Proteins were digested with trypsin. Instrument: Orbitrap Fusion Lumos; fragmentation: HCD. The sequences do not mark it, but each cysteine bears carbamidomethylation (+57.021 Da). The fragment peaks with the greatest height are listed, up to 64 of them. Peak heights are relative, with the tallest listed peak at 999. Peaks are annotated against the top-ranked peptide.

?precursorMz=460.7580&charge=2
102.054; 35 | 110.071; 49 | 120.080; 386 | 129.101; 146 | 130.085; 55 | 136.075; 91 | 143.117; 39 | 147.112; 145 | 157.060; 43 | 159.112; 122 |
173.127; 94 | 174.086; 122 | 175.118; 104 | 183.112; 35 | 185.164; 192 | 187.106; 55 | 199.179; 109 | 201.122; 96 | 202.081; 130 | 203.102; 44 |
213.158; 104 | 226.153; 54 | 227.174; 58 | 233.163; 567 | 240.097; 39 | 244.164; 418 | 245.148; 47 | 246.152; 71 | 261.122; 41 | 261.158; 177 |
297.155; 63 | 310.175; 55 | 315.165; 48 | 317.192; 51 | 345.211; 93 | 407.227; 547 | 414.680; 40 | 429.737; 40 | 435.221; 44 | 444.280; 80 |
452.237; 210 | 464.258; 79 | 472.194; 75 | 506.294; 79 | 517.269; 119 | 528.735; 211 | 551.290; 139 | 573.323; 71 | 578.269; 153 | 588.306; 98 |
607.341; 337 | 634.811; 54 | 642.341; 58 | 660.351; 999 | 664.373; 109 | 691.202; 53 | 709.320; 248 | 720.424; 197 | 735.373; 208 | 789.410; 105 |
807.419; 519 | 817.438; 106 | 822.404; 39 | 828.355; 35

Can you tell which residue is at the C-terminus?
K = lysine.

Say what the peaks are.
102.05 -> immonium E, 120.08 -> immonium F, 129.10 -> y1-H2O, 130.09 -> y1-NH3, 147.11 -> y1, 173.13 -> internal VT-CO, 183.11 -> internal VT-H2O, 201.12 -> internal VT, 226.15 -> y2-H2O, 233.16 -> a2, 244.16 -> y2, 261.16 -> b2, 345.21 -> y3, 444.28 -> y4, 573.32 -> y5, 642.34 -> y6-H2O, 660.35 -> y6, 789.41 -> y7-H2O, 807.42 -> y7

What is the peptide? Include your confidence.
IFSEVTPK
Certainty: 99%
Lower-ranked matches: none in contention
Likely co-fragmented peptide: NSITVPYK, charge 2, m/z 461.26; its peaks: 202.08 -> b2, 310.18 -> y2, 315.17 -> b3, 407.23 -> y3, 506.29 -> y4, 607.34 -> y5, 720.42 -> y6